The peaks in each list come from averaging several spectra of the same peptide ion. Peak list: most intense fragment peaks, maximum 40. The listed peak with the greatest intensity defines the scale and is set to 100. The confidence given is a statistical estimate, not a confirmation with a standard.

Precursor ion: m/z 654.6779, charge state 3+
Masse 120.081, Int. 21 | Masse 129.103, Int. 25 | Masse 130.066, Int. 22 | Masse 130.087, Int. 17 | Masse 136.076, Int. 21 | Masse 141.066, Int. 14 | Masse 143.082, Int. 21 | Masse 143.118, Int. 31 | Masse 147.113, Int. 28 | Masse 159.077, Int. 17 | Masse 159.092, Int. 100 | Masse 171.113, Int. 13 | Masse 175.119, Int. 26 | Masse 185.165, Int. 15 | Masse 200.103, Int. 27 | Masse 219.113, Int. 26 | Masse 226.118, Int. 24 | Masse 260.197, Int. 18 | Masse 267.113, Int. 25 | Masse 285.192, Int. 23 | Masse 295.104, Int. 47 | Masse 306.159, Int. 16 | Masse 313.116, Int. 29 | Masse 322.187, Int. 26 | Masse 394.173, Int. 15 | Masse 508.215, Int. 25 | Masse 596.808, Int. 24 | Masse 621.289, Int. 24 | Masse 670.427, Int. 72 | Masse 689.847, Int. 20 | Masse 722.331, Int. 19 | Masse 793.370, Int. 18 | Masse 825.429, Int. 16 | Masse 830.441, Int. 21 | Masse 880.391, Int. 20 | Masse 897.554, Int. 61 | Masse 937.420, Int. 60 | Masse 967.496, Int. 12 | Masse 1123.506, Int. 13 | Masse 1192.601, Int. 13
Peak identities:
y1 +K: 147.113
y2 +L: 260.197
y9: 830.441
y10 +H: 967.496
y13 +GPA: 1192.601
y13^2: 596.808
y14^2 +W: 689.847
y17^2 +ASL: 825.429
b2 +AA: 143.082
b3 +G: 200.103
y1-18: 129.103
y1-17: 130.087
GPA internal: 226.118
PAH internal: 306.159
Imm-W: 159.092
Possible sequences: {"AAGIASLWGPAHGGANEAALK": "90%"}
Modified residues: none
Molecular formula: C87H136N26O26
Matched intensity: 36%
Cleavages seen: 9 of 20
Organism: Escherichia coli
Order not shown by the fragments: A5-L7, G9-A11, G13-A19

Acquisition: Source species: Escherichia coli. The data were collected using HCD fragmentation.